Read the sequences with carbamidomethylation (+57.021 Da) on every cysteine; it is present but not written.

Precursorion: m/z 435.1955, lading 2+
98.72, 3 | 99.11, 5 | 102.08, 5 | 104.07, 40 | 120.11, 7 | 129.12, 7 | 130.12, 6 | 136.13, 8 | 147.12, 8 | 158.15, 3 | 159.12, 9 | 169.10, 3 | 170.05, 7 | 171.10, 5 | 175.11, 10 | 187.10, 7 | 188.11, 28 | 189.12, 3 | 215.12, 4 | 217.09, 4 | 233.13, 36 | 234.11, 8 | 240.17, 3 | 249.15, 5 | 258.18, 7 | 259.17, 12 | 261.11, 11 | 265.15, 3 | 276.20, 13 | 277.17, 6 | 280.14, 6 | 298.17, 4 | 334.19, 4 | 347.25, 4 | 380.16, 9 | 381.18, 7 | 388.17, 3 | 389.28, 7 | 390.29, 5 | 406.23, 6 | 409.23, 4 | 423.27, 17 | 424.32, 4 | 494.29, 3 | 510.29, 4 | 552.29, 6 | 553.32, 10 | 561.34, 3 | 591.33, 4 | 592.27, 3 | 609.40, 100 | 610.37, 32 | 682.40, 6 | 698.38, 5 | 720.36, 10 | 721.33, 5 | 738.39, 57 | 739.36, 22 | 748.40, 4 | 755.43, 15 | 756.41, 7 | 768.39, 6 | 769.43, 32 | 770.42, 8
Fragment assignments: y1 +R (175.11), y2 +T (276.20), y3 +F (423.27), y4 +E (552.29), y5 +G (609.40), y6 +E (738.39), b2 +ME (261.11), y1-NH3 (158.15), y2-H2O (258.18), y2-NH3 (259.17), y3-NH3 (406.23), y5-H2O (591.33), y6-H2O (720.36), a2 (233.13), F immonium (120.11), y3+i (424.32), y5+i (610.37), y6+i (739.36)
Suggested sequence: MEGEFTR
Confidence: near certain, 99%
PTMs: none; Calculated monoisotopic mass: 868.3749 Da; Cleavages seen: 6 of 6; Protein match: Uncharacterized protein (Nmar_1044, A9A3K8); Position in protein: 57-63; Species: Nitrosopumilus maritimus; Precursor neutral mass: 868.376 Da; Stretches of unproven order: none

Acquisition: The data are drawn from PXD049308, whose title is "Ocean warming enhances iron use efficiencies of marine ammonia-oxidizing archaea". organism=Nitrosopumilus maritimus SCM1. Sample details: strain: SCM1; material: whole cells; medium: trace metal clean medium with 1 mM ammonia. Protease: trypsin. For these measurements the instrument was Orbitrap Fusion. The fragment scans are low resolution (about ±0.5 m/z).